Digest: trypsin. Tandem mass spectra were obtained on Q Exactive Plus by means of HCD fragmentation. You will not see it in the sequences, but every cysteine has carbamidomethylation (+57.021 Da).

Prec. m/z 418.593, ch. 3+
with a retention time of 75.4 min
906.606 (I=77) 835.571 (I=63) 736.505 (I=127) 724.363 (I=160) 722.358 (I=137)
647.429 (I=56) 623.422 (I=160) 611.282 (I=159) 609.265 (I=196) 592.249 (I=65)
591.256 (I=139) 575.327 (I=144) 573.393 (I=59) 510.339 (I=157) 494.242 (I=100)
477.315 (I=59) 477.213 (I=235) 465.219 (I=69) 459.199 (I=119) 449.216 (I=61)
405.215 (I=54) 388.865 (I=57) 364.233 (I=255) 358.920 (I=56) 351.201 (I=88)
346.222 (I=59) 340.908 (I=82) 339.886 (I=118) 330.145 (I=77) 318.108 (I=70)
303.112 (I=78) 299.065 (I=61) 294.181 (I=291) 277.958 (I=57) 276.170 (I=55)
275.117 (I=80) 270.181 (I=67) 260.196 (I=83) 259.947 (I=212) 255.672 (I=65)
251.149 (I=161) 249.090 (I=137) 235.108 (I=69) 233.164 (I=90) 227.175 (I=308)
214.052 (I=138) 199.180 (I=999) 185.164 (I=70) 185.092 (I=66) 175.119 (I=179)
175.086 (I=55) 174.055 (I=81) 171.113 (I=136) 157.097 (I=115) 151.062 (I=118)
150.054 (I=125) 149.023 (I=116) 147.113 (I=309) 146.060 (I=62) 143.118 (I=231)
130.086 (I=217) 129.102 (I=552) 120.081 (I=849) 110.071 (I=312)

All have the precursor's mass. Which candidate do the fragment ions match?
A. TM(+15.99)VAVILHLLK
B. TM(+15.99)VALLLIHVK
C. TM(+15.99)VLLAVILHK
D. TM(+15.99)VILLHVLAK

(A)

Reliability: very strong
Ion assignments:
y1-H2O	129.102
imm(H)	110.071
y1	147.113
y1-NH3	130.086
y5	623.422
y4	510.339
b2	249.090
y6	736.505
y2	260.196
b3-H2O	330.145
y8	906.606
b2-CH4SO	185.092
y4(2+)	255.672
y7	835.571